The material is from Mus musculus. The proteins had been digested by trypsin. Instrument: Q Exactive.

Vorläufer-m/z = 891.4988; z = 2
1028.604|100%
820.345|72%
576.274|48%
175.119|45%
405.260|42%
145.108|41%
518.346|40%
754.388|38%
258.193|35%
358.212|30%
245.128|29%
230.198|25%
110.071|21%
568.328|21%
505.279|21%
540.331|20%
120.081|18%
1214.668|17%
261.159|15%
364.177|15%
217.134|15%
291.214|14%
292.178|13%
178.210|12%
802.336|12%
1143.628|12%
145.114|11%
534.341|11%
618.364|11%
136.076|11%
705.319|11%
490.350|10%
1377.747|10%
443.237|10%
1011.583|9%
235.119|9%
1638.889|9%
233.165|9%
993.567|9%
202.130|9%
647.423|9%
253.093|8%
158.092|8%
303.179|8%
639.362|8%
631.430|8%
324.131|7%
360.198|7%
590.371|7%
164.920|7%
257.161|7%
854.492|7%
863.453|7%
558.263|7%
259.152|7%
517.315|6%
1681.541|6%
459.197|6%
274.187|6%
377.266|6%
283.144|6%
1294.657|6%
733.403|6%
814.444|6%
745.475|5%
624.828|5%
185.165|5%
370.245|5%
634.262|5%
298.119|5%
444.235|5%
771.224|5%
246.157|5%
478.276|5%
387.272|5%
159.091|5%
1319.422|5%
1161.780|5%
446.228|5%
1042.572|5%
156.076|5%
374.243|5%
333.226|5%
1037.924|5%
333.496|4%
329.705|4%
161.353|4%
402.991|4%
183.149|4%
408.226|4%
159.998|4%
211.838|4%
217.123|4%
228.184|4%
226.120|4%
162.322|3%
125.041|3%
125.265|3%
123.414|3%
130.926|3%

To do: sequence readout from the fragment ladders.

Neutral precursor mass: 1780.983 Da, from m/z 891.4988 at charge 2+.

We read the y series from the C-terminus, starting from water plus a proton (19.018):
y1 175.119: +156.101 = R
y2 274.187: +99.068 = V
y3 387.272: +113.085 = L/I
y4 534.341: +147.069 = F
y5 647.423: +113.082 = L/I
y(n) 1028.604: +381.181 = unidentified residues
y(n) 1143.628: +115.024 = D
y(n) 1214.668: +71.040 = A
Step from the last y ion to MH+: 567.32 = unidentified residues

Reading from the N-terminal end, the b series starts at a proton (1.007):
b1 258.193: +257.186 = L/I with the terminal +144.10
b2 405.260: +147.067 = F
b3 568.328: +163.068 = Y
b4 639.362: +71.034 = A
b5 754.388: +115.026 = D

Result: [+144.1021]-LFYAD{381.181}LFLVR, incomplete where a mass is shown. L stands for leucine or isoleucine, which have the same mass.

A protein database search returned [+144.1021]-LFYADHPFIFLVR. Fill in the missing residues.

The gap of 381.181 is HPF, calculated 381.180.
Calculated mass 1780.979 Da; observed 1780.983 Da.

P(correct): 0.99
Fragment matches: 1028.604 = y8, 175.119 = y1, 405.260 = b2, 145.108 = cleaved tag, 754.388 = b5, 258.193 = b1, 358.212 = int. PFI, 245.128 = int. PF, 230.198 = a1, 110.071 = Imm-H, 568.328 = b3, 505.279 = int. PFIF, 540.331 = a3, 120.081 = Imm-F, 1214.668 = y10, 261.159 = int. FI, 217.134 = int. PF-28, 1143.628 = y9, 534.341 = y4, 618.364 = int. PFIFL, 136.076 = Imm-Y, 1011.583 = y8-17, 235.119 = int. HP, 233.165 = int. FI-28, 647.423 = y5, 253.093 = int. DH, 158.092 = y1-17, 639.362 = b4, 324.131 = int. ADH, 257.161 = y2-17, 517.315 = y4-17, 274.187 = y2, 377.266 = a2, 624.828 = b9^2+, 370.245 = y3-17, 387.272 = y3, 446.228 = b6^2+, 374.243 = int. IFL, 408.226 = int. FIF